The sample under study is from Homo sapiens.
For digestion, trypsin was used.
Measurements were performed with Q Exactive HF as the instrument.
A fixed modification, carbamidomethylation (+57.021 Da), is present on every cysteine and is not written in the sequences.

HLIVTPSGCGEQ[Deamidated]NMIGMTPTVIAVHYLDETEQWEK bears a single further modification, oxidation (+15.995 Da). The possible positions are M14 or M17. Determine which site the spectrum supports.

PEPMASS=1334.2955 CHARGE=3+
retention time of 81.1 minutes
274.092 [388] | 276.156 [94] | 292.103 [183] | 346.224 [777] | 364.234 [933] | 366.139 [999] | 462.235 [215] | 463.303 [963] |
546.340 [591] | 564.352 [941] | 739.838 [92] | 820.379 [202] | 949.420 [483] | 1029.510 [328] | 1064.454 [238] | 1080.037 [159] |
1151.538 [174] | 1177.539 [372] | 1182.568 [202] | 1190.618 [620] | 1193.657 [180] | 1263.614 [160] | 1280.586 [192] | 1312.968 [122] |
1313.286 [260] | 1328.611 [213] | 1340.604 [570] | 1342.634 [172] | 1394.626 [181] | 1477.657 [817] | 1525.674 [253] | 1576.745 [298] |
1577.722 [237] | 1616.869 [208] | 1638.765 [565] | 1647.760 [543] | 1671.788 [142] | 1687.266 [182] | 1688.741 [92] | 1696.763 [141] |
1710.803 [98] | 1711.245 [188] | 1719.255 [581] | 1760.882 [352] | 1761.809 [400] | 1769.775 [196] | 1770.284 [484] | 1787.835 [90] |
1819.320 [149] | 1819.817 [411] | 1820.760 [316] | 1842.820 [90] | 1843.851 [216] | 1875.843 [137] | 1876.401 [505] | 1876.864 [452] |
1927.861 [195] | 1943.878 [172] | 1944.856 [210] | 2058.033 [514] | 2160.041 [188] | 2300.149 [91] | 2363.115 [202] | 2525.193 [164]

The observation of b14 at 1525.674, b15 at 1638.765 and y20 at 2363.115 is consistent with M17 and inconsistent with M14. HLIVTPSGCGEQ[Deamidated]NMIGM[Oxidation]TPTVIAVHYLDETEQWEK, modified at M17.

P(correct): 90%
Other contenders: HLIVTPSGCGEQN[Deamidated]MIGM[Oxidation]TPTVIAVHYLDETEQWEK - 5%
Peak assignments, taking the likeliest candidate: b4 at 463.303, b5 at 564.352, b3 at 364.234, y11 at 1477.657, b3-H2O at 346.224, b5-H2O at 546.340, y30++ at 1719.255, y10 at 1340.604, b15 at 1638.765, y13 at 1647.760, y17 at 2058.033, y31++ isotope at 1770.284, y7 at 949.420, y32++ isotope at 1819.817, b32-NH3++ at 1761.809, y9 at 1177.539, y14 at 1760.882, y17++ at 1029.510, y12 at 1576.745, b14 at 1525.674, y8 at 1064.454, y3 at 462.235, precursor-NH3+++ at 1328.611, y20 at 2363.115, y6 at 820.379, y31++ at 1769.775, b34++ at 1927.861, b12 at 1280.586, y30-CH4SO++ at 1687.266, b13 at 1394.626, b11 at 1151.538, b18 at 1943.878, y18++ at 1080.037, y32++ at 1819.320, y33++ at 1875.843, precursor-CH4SO+++ at 1312.968, y2 at 276.156, b17 at 1842.820